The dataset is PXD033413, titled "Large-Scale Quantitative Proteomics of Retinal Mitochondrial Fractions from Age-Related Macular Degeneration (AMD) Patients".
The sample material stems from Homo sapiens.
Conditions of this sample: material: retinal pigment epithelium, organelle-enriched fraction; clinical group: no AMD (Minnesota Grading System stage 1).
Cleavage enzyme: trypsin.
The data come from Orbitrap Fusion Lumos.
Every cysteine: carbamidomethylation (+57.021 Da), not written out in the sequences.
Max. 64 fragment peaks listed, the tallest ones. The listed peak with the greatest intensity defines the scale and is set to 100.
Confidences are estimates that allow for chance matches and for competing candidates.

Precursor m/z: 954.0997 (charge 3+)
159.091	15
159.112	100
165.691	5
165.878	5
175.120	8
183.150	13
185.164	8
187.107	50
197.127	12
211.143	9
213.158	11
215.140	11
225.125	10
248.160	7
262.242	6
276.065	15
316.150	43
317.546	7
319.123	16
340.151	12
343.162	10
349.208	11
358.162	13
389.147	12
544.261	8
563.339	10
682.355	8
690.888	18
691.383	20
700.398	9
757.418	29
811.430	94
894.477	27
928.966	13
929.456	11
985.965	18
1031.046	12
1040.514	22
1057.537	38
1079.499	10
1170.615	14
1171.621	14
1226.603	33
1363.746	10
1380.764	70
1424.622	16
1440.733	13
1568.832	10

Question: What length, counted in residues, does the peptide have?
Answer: A total of 25 residues.

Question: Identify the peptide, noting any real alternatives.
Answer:
- SVELDCWDGDDGMPIIYHGHTLTTK [99%]

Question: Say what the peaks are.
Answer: a2 at 159.11, y12 at 1380.76, b2 at 187.11, b3 at 316.15, y9 at 1057.54, y7 at 757.42, y8 at 894.48, y9-NH3 at 1040.51, y12++ isotope at 691.38, y12++ at 690.89, y18++ at 985.97, immonium W at 159.09, internal DC at 276.07, y10 isotope at 1171.62, y10 at 1170.62, internal PI-CO at 183.15, internal ELD at 358.16, internal TL-H2O at 197.13, internal ELD-H2O at 340.15, internal LDC at 389.15, y3 at 349.21, internal TL at 215.14, y12-NH3 at 1363.75, y14 at 1568.83, y5 at 563.34, internal PI at 211.14, y6 at 700.40, b5 at 544.26, y2 at 248.16

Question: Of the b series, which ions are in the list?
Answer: b2, b3 and b5.

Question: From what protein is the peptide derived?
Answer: 1-phosphatidylinositol 4,5-bisphosphate phosphodiesterase epsilon-1 (PLCE1, Q9P212), residues 1435 to 1459.